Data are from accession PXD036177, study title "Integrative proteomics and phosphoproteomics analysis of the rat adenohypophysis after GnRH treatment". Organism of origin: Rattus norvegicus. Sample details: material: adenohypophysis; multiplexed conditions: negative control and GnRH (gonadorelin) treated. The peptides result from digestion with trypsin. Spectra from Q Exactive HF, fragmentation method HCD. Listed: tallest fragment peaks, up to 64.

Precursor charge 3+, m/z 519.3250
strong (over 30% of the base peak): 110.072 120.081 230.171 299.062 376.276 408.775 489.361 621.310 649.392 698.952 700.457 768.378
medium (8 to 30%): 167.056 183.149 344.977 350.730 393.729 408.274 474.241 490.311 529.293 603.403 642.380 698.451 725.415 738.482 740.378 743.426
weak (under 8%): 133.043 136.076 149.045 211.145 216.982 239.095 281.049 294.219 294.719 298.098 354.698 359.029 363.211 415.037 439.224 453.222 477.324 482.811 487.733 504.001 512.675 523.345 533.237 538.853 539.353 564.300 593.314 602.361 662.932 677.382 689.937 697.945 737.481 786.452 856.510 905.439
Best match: [TMT6plex]-QGNLTLPLNK[TMT6plex]
Confidence: very high
Modifications: a TMT 6/10/11-plex tag on the N-terminus and a TMT 6/10/11-plex tag on K10
Precursor mass error: +2.1 ppm
Backbone bonds with an ion: 6 of 9
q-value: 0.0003
Protein: NAD kinase 2, mitochondrial (Nadk2, Q1HCL7)
Location: 324-333
Measured neutral mass: 1554.953 Da
Order taken from the database: Q1-N3, L8-N9
Matched peaks:
intact tag 230.171
y4 2+ 350.730
y1 376.276
b3 529.293
y3 603.403
b4 642.380
y4 700.457
b5-H2O 725.415
b5 743.426
b6 856.510